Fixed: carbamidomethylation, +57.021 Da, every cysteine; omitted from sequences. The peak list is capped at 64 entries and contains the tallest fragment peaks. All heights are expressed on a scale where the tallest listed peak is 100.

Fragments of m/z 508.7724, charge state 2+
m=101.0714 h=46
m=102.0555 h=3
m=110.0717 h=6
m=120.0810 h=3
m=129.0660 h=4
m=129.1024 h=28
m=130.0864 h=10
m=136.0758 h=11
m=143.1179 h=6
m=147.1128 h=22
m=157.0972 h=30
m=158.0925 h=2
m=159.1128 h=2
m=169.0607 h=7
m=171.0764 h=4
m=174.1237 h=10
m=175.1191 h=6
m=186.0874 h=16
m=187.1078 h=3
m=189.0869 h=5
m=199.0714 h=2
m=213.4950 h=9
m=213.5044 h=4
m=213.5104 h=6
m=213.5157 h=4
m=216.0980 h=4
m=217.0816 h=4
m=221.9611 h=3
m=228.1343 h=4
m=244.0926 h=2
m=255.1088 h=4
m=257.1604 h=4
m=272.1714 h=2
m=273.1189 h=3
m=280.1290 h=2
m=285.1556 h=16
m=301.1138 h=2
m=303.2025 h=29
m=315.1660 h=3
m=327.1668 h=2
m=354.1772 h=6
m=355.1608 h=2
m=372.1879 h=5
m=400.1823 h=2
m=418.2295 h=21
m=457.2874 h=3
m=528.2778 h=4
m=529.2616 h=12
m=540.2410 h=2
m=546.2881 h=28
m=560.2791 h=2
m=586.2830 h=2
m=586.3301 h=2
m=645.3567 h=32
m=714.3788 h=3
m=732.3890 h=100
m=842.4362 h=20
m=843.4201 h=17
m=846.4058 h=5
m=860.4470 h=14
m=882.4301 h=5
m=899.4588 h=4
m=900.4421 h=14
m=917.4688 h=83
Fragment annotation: 147.1128 [y(1)+ +K], 303.2025 [y(3)+ +GV], 418.2295 [y(4)+ +D], 546.2881 [y(5)+ +Q], 645.3567 [y(6)+ +V], 732.3890 [y(7)+ +S], 860.4470 [y(8)+ +Q], 917.4688 [y(9)+ +G], 157.0972 [b(2)+ +VG], 285.1556 [b(3)+ +Q], 372.1879 [b(4)+ +S], 130.0864 [y(1)-NH3+], 528.2778 [y(5)-H2O+], 529.2616 [y(5)-NH3+], 714.3788 [y(7)-H2O+], 842.4362 [y(8)-H2O+], 843.4201 [y(8)-NH3+], 899.4588 [y(9)-H2O+], 900.4421 [y(9)-NH3+], 354.1772 [b(4)-H2O+], 355.1608 [b(4)-NH3+], 129.1024 [a(2)+], 257.1604 [a(3)+], 158.0925 [GQ-CO internal], 159.1128 [SV-CO internal], 186.0874 [GQ internal], 187.1078 [SV internal], 216.0980 [QS internal], 228.1343 [VQ internal], 244.0926 [QD internal], 255.1088 [GQS-H2O internal], 273.1189 [GQS internal], 301.1138 [QDG internal], 315.1660 [QSV internal], 400.1823 [VQDG internal], 101.0714 [immonium Q]
Top candidate: VGQSVQDGVK
Assignment confidence: confident, 99%
Monoisotopic mass: 1015.5298 Da; Precursor mass error: +0.4 ppm; Cleavages seen: 8 of 9; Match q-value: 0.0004; Residues whose order the peaks leave open: G8-V9

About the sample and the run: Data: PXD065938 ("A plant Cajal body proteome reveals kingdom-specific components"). The sample originates from Nicotiana benthamiana. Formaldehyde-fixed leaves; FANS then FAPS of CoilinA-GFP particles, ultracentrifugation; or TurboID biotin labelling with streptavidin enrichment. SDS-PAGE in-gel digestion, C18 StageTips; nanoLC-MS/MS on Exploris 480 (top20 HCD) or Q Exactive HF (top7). Conditions of this sample: material: leaf; extract: streptavidin-enriched biotinylated proteins; treatment: biotin labelling; method: Q Exactive HF, top7; pooled peak list. Peptides were produced with trypsin as the protease. Where isotope peaks gave a fragment's charge, it was converted to its singly charged m/z.